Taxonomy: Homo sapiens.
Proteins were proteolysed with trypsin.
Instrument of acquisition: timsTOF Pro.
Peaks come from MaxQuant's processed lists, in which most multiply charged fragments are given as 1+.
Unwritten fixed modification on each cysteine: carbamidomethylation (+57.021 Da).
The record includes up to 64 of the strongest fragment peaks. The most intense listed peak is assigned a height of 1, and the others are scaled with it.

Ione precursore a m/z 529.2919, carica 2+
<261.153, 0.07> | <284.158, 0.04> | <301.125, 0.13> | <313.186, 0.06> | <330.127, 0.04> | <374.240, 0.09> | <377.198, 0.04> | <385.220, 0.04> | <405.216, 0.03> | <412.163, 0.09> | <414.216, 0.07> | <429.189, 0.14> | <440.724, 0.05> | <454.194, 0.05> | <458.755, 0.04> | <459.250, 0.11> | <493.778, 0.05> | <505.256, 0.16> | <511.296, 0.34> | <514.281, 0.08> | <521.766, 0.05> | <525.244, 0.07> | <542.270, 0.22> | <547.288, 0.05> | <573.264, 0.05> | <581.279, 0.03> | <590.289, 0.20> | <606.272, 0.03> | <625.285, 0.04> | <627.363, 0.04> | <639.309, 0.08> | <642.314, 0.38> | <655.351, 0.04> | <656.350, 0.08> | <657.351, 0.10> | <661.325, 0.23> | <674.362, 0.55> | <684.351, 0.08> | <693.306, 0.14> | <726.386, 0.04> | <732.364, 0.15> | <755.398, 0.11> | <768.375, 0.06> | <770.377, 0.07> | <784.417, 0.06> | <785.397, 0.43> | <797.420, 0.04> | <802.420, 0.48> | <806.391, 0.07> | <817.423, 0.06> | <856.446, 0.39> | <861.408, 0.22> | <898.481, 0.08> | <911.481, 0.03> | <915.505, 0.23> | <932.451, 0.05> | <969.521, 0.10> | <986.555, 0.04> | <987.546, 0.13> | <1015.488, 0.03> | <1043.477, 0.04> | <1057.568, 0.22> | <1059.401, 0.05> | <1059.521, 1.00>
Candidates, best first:
1. AALQYHINK (high, 99%)
Chemical formula: C48H76N14O13
Theoretical neutral mass: 1056.5716 Da
Precursor error: -2.2 ppm
Bond coverage: 8 of 8
Observed mass: 1056.569 Da
Fragment annotation: {"y2": 261.153, "y3": 374.240, "y4": 511.296, "y5": 674.362, "y6": 802.420, "y7": 915.505, "y8": 986.555, "y8^2": 493.778, "b5": 547.288, "b6": 684.351, "b7": 797.420, "b8": 911.481, "y6-NH3": 785.397, "y7-NH3": 898.481, "y8-NH3": 969.521, "a6": 656.350, "internal ALQ": 313.186, "internal LQY": 405.216, "internal YHI": 414.216, "internal QYH": 429.189, "internal LQYH": 542.270}